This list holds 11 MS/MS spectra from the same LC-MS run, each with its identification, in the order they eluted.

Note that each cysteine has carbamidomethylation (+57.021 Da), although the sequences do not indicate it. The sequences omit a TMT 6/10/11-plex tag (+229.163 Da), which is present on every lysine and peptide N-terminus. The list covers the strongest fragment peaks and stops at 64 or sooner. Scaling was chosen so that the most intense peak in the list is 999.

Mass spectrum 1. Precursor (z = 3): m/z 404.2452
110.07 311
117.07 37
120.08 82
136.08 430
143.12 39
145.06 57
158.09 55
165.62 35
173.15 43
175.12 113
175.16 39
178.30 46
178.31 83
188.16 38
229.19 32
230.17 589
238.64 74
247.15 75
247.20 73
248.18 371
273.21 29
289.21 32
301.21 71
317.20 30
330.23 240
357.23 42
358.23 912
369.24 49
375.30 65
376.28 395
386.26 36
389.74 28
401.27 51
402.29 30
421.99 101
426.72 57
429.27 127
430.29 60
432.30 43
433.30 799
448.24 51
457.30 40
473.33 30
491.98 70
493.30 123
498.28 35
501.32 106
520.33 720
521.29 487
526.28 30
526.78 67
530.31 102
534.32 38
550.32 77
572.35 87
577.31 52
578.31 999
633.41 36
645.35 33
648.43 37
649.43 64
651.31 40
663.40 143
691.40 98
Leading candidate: QYGLSGK, 0.98
Modifications: only the fixed ones | Molecular formula: C49[13C]8H93N11[15N]2O15 | Matched intensity: 65% | Bonds covered: 6 of 6 | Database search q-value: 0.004
Labelled peaks: y1 = 376.28, y2 = 433.30, y3 = 520.33, y4 = 633.41, b1 = 358.23, b2 = 521.29, b3 = 578.31, b4 = 691.40, a1 = 330.23, a2 = 493.30, a3 = 550.32, a4 = 663.40, int. SG-CO = 117.07, int. SG = 145.06, immonium Y = 136.08, whole tag = 230.17

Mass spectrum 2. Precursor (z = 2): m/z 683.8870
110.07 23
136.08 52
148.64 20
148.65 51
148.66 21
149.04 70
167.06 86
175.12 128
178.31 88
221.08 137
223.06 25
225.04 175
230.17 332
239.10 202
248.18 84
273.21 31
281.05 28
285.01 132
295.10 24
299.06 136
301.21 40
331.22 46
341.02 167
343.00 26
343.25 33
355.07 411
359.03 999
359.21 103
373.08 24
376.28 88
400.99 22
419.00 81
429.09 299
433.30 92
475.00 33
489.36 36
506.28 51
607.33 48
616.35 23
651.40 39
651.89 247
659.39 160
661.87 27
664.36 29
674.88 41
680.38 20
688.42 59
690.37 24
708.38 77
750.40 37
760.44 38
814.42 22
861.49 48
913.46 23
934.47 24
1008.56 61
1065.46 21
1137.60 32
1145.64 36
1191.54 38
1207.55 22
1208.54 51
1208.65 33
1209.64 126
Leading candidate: EFTTPEGK, 0.99
Modifications: only the fixed ones | Molecular formula: C56[13C]8H101N11[15N]2O19 | Matched intensity: 22% | Bonds covered: 6 of 7 | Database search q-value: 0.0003
Labelled peaks: y1 = 376.28, y2 = 433.30, y4 = 659.39, y5 = 760.44, y6 = 861.49, y7 = 1008.56, b1 = 359.21, b2 = 506.28, b3 = 607.33, b4 = 708.38, b6 = 934.47, b4-H2O = 690.37, a1 = 331.22, a4 = 680.38, parent-H2O(2+) = 674.88, whole tag = 230.17

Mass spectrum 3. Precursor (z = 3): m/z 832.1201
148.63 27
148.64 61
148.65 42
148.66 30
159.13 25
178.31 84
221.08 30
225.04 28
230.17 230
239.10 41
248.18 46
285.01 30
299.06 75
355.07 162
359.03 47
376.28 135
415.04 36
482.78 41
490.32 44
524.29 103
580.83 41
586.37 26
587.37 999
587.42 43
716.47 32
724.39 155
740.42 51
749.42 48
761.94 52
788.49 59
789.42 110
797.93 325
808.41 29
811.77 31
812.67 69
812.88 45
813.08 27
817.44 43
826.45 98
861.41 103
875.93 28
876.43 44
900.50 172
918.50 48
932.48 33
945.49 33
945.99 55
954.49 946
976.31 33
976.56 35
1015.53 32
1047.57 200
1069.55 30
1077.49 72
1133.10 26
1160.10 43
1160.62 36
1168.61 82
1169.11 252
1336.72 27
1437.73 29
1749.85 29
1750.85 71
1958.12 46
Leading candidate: KEDTDIYRDPTDPNK, 0.99
Modifications: only the fixed ones | Molecular formula: C100[13C]12H179N24[15N]3O36 | Matched intensity: 62% | Bonds covered: 8 of 14 | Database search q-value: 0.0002
Labelled peaks: y1 = 376.28, y2 = 490.32, y3 = 587.37, y6 = 900.50, y7 = 1015.53, y10(2+) = 724.39, b2 = 716.47, b5 = 1047.57, b5(2+) = 524.29, b6(2+) = 580.83, b8(2+) = 740.42, b9(2+) = 797.93, b12(2+) = 954.49, b9-NH3(2+) = 789.42, b12-H2O(2+) = 945.49, b12-NH3(2+) = 945.99, parent-NH3(3+) = 826.45, whole tag = 230.17

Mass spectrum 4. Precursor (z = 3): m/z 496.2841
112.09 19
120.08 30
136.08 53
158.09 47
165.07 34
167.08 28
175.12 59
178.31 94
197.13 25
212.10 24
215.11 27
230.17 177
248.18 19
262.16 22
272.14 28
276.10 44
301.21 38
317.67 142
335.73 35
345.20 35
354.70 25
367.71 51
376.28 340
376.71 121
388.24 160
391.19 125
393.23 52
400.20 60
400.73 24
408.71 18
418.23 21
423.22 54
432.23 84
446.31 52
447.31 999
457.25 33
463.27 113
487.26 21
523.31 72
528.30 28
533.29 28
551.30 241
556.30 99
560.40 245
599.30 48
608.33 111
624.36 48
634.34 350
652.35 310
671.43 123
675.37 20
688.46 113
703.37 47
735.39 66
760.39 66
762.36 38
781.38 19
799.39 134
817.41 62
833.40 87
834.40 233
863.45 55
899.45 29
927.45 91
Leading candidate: ASYTM(ox)QLAK, 0.99
Modifications: oxidation on M5 | Molecular formula: C60[13C]8H113N13[15N]2O19S | Matched intensity: 61% | Bonds covered: 8 of 8 | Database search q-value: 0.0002
Labelled peaks: y1 = 376.28, y2 = 447.31, y3 = 560.40, y4 = 688.46, b1 = 301.21, b2 = 388.24, b3 = 551.30, b4 = 652.35, b5 = 799.39, b6 = 927.45, y4-NH3 = 671.43, b3-H2O = 533.29, b4-H2O = 634.34, b5-CH4SO = 735.39, b5-H2O = 781.38, b6-CH4SO = 863.45, a3 = 523.31, a4 = 624.36, a6 = 899.45, int. M(ox)Q = 276.10, immonium Y = 136.08, whole tag = 230.17

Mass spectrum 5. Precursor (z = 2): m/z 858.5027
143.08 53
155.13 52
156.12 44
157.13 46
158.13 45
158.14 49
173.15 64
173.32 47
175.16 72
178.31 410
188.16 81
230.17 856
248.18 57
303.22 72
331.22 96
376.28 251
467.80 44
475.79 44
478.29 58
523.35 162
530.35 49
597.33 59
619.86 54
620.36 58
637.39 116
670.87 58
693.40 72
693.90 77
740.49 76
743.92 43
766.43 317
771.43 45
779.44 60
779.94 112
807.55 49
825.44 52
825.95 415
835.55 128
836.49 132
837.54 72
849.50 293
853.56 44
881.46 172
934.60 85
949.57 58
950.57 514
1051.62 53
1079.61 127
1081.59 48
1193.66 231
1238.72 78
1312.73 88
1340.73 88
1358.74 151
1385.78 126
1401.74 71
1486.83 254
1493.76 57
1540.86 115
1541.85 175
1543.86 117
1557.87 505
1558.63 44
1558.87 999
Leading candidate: TFKDENFK, 0.99
Modifications: only the fixed ones | Molecular formula: C71[13C]12H129N14[15N]3O21 | Matched intensity: 47% | Bonds covered: 7 of 7 | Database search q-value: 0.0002 | Protein match: Photosynthetic NDH subunit of lumenal location 5, chloroplastic (PNSL5, Q9ASS6) | Residues: 171-178
Labelled peaks: y1 = 376.28, y2 = 523.35, y3 = 637.39, y4 = 766.43, y5 = 881.46, y6 = 1238.72, y6(2+) = 619.86, y7 = 1385.78, y7(2+) = 693.40, b1 = 331.22, b2 = 478.29, b3 = 835.55, b4 = 950.57, b4(2+) = 475.79, b5 = 1079.61, b6 = 1193.66, b6(2+) = 597.33, b7 = 1340.73, b7(2+) = 670.87, y3-NH3 = 620.36, a1 = 303.22, a3 = 807.55, a5 = 1051.62, a7 = 1312.73, parent-H2O(2+) = 849.50, whole tag = 230.17, y7(2+) iso1 = 693.90

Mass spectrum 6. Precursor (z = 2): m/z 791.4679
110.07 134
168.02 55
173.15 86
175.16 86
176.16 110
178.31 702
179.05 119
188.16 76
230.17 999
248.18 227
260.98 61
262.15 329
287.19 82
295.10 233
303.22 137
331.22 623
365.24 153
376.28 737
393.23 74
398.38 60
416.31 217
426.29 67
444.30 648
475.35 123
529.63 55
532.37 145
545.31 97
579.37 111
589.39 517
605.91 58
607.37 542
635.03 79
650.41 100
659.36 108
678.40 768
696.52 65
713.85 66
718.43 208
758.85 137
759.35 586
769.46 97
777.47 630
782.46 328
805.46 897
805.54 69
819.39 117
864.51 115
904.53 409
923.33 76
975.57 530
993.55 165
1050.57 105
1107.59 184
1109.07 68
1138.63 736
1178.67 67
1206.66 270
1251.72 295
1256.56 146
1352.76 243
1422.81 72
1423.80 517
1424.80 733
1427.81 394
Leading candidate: TIYAVSEGGVK, 0.99
Modifications: only the fixed ones | Molecular formula: C66[13C]8H122N14[15N]2O21 | Matched intensity: 63% | Bonds covered: 10 of 10 | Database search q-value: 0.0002
Labelled peaks: y1 = 376.28, y2 = 475.35, y3 = 532.37, y4 = 589.39, y5 = 718.43, y6 = 805.46, y7 = 904.53, y8 = 975.57, y9 = 1138.63, y10 = 1251.72, b1 = 331.22, b2 = 444.30, b3 = 607.37, b4 = 678.40, b5 = 777.47, b6 = 864.51, b7 = 993.55, b8 = 1050.57, b9 = 1107.59, b10 = 1206.66, b2-H2O = 426.29, a1 = 303.22, a2 = 416.31, a3 = 579.37, a4 = 650.41, a10 = 1178.67, parent-H2O(2+) = 782.46, whole tag = 230.17

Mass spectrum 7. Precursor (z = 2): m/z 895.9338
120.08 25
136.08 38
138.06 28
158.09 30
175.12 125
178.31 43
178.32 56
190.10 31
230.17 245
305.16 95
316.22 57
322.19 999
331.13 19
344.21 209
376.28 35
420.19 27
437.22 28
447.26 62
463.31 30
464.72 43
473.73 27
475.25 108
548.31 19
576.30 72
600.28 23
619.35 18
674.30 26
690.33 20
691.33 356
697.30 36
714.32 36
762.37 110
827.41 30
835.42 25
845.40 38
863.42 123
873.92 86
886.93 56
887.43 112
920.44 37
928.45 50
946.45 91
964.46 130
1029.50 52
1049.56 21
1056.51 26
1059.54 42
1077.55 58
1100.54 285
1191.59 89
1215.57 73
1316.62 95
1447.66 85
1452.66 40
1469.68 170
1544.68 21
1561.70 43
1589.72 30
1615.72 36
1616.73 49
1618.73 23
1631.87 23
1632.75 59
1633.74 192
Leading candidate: NMTDATTLNYDFR, 0.99
Modifications: only the fixed ones | Molecular formula: C74[13C]4H120N19[15N]O26S | Matched intensity: 82% | Bonds covered: 12 of 12 | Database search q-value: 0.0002
Labelled peaks: y1 = 175.12, y2 = 322.19, y3 = 437.22, y4 = 600.28, y5 = 714.32, y6 = 827.41, y7 = 928.45, y8 = 1029.50, y9 = 1100.54, y10 = 1215.57, y11 = 1316.62, y12 = 1447.66, b1 = 344.21, b2 = 475.25, b3 = 576.30, b4 = 691.33, b5 = 762.37, b6 = 863.42, b7 = 964.46, b8 = 1077.55, b9 = 1191.59, b11 = 1469.68, y1-NH3 = 158.09, y2-NH3 = 305.16, y3-NH3 = 420.19, y5-NH3 = 697.30, b4-NH3 = 674.30, b6-H2O = 845.40, b7-H2O = 946.45, b8-H2O = 1059.54, b11-NH3 = 1452.66, a1 = 316.22, a2 = 447.26, a3 = 548.31, a6 = 835.42, a8 = 1049.56, parent-H2O(2+) = 886.93, parent-NH3(2+) = 887.43, immonium F = 120.08, immonium Y = 136.08, whole tag = 230.17

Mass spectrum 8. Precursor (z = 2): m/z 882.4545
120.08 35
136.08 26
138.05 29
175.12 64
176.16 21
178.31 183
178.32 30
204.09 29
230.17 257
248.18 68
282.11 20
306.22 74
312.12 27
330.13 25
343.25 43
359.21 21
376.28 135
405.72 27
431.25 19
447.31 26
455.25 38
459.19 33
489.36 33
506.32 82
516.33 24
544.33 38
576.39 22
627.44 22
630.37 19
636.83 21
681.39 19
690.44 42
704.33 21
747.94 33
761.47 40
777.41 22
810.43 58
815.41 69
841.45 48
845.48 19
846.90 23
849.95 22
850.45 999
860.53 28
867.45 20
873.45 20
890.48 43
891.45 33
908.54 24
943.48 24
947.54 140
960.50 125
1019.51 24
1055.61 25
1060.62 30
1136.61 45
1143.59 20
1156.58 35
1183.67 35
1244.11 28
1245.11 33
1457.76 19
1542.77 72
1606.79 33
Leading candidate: GGSLHEVFSELM(ox)GR, 0.90
Modifications: oxidation on M12 | Molecular formula: C73[13C]4H123N20[15N]O24S | Matched intensity: 45% | Bonds covered: 7 of 13 | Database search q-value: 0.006
Labelled peaks: y1 = 175.12, b3 = 431.25, b4 = 544.33, b5 = 681.39, b6 = 810.43, b7(2+) = 455.25, b10(2+) = 636.83, y8-CH4SO = 890.48, y9-CH4SO = 1019.51, y10-CH4SO = 1156.58, a4 = 516.33, parent-CH4SO(2+) = 850.45, parent-H2O(2+) = 873.45, immonium F = 120.08, whole tag = 230.17

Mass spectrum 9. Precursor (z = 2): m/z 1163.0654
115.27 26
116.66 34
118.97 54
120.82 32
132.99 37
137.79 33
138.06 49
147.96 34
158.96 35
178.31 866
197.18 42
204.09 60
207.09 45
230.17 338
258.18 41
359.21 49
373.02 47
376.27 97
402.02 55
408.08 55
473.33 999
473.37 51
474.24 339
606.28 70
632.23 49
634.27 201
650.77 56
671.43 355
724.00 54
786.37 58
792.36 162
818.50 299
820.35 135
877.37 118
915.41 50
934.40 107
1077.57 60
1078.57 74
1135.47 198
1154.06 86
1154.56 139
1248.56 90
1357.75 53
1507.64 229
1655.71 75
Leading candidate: EDCWGGSNLGSDFPTPK, 0.99
Modifications: only the fixed ones | Molecular formula: C96[13C]8H155N23[15N]2O33S | Matched intensity: 68% | Bonds covered: 12 of 16 | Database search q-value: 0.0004
Labelled peaks: y1 = 376.27, y2 = 473.33, y4 = 671.43, y5 = 818.50, y8 = 1077.57, b1 = 359.21, b2 = 474.24, b3 = 634.27, b4 = 820.35, b5 = 877.37, b6 = 934.40, b8 = 1135.47, b9 = 1248.56, b12 = 1507.64, a3 = 606.28, a4 = 792.36, parent-H2O(2+) = 1154.06, parent-NH3(2+) = 1154.56, whole tag = 230.17, y8 iso1 = 1078.57

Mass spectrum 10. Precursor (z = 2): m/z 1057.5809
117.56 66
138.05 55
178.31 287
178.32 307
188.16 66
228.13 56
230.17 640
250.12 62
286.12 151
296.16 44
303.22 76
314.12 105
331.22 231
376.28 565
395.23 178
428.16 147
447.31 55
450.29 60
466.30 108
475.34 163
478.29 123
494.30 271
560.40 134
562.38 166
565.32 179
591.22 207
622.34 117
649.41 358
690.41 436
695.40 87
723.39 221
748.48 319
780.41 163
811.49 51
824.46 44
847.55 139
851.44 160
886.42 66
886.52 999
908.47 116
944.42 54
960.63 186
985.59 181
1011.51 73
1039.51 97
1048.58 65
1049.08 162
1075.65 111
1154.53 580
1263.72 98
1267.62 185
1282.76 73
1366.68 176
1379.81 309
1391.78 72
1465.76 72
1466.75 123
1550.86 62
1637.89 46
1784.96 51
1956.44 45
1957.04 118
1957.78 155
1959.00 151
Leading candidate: TFSGTGAGMDIVVSSVK, 0.99
Modifications: only the fixed ones | Molecular formula: C87[13C]8H158N20[15N]2O29S | Matched intensity: 52% | Bonds covered: 16 of 16 | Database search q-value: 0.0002
Labelled peaks: y1 = 376.28, y2 = 475.34, y3 = 562.38, y4 = 649.41, y5 = 748.48, y6 = 847.55, y7 = 960.63, y8 = 1075.65, y10 = 1263.72, y12 = 1391.78, b1 = 331.22, b2 = 478.29, b3 = 565.32, b4 = 622.34, b5 = 723.39, b6 = 780.41, b7 = 851.44, b8 = 908.47, b9 = 1039.51, b10 = 1154.53, b11 = 1267.62, b12 = 1366.68, b13 = 1465.76, a1 = 303.22, a2 = 450.29, a5 = 695.40, a9 = 1011.51, parent-H2O(2+) = 1048.58, whole tag = 230.17, b13 iso1 = 1466.75

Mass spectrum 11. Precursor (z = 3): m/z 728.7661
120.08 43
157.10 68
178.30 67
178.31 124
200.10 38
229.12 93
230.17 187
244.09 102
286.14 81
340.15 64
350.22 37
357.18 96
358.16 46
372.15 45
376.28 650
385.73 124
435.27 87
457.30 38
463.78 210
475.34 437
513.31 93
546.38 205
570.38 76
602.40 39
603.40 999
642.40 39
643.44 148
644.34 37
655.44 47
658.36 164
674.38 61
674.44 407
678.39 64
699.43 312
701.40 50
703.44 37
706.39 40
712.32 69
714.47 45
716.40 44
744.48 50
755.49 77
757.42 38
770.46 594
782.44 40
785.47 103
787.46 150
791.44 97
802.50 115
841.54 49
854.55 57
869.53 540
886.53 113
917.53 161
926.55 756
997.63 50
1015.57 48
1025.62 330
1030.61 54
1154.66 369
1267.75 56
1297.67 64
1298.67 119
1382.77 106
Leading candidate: LNLEAVGVELDQAGAVK, 0.90
Modifications: only the fixed ones | Molecular formula: C91[13C]8H168N22[15N]2O30 | Matched intensity: 74% | Bonds covered: 15 of 16 | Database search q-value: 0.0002
Labelled peaks: y1 = 376.28, y2 = 475.34, y3 = 546.38, y4 = 603.40, y5 = 674.44, y6 = 802.50, y7 = 917.53, y8 = 1030.61, b2 = 457.30, b3 = 570.38, b4 = 699.43, b5 = 770.46, b6 = 869.53, b7 = 926.55, b8 = 1025.62, b9 = 1154.66, b10 = 1267.75, b11 = 1382.77, y6-NH3 = 785.47, a6 = 841.54, a8 = 997.63, int. VG = 157.10, int. QA = 200.10, int. VE = 229.12, int. DQ = 244.09, int. GVE = 286.14, int. ELD-H2O = 340.15, int. NLE = 357.18, int. ELD = 358.16, int. DQAG = 372.15, whole tag = 230.17

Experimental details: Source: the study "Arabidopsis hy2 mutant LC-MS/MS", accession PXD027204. Sample: Arabidopsis thaliana. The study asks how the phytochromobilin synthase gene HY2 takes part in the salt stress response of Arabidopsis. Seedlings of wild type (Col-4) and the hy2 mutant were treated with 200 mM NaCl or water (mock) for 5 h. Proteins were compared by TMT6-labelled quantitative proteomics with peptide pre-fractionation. Recorded for this sample: strain: Col-4; material: seedlings; genotype: wild type; medium: half-strength Murashige and Skoog, 1% sucrose, agar; fraction: 5. Protease for the digest: trypsin. The spectra come from Orbitrap Fusion Lumos, and fragmentation was by HCD.